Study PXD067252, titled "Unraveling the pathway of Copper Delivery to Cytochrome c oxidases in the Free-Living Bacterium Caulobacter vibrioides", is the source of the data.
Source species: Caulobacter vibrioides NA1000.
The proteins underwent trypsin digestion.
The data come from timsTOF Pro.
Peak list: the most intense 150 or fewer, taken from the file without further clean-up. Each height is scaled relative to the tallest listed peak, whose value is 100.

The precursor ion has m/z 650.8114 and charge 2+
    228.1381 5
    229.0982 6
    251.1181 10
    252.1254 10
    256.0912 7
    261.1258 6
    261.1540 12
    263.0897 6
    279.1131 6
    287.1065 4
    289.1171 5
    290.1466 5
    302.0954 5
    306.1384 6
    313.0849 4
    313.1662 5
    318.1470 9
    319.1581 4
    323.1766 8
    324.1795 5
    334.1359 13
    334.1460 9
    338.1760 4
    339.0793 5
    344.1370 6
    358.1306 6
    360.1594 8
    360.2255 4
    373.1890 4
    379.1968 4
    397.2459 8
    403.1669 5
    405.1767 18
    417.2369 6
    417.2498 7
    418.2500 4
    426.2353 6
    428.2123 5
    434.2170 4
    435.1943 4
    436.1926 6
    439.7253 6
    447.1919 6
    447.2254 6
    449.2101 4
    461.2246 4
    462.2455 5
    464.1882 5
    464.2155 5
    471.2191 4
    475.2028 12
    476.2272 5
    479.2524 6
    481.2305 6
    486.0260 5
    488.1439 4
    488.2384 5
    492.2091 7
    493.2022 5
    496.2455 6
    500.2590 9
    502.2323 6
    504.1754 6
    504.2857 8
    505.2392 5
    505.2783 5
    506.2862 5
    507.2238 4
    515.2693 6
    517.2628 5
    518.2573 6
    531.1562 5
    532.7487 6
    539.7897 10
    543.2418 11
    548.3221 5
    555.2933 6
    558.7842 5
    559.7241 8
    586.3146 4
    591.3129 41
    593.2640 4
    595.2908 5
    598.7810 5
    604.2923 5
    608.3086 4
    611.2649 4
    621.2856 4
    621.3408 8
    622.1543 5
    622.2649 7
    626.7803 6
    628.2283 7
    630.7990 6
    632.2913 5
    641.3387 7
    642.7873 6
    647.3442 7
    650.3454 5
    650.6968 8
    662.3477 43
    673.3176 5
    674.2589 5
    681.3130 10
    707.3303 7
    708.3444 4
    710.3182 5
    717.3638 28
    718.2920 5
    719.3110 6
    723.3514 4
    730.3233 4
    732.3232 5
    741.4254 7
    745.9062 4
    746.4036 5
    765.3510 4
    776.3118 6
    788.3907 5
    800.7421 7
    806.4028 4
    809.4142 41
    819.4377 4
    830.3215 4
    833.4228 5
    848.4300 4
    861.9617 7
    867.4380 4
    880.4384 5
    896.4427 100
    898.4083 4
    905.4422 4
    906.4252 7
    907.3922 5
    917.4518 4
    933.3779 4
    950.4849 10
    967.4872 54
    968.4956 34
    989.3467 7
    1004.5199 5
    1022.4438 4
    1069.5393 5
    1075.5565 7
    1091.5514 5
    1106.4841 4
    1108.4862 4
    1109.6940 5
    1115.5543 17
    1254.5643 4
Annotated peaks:
y2: 261.1540
b3: 334.1359
y3: 360.2255
b4: 405.1767
y4: 417.2498
y4 13C: 418.2500
y9-18^2+: 439.7253
a5: 464.2155
b5: 492.2091
y5: 504.2857
y6: 591.3129
y7: 662.3477
b7: 710.3182
y8: 809.4142
y9: 896.4427
y10: 967.4872
y10 13C: 968.4956
b11-18: 1022.4438
Possible identities:
* DAFASFASSGVNK (firm)
Elemental formula: C57H85N15O20; Theoretical neutral mass: 1299.6095 Da; From protein: Short chain dehydrogenase (CCNA_03799, A0A0H3CG21); Location: 294-306; Organism: Caulobacter vibrioides; Observed mass: 1299.608 Da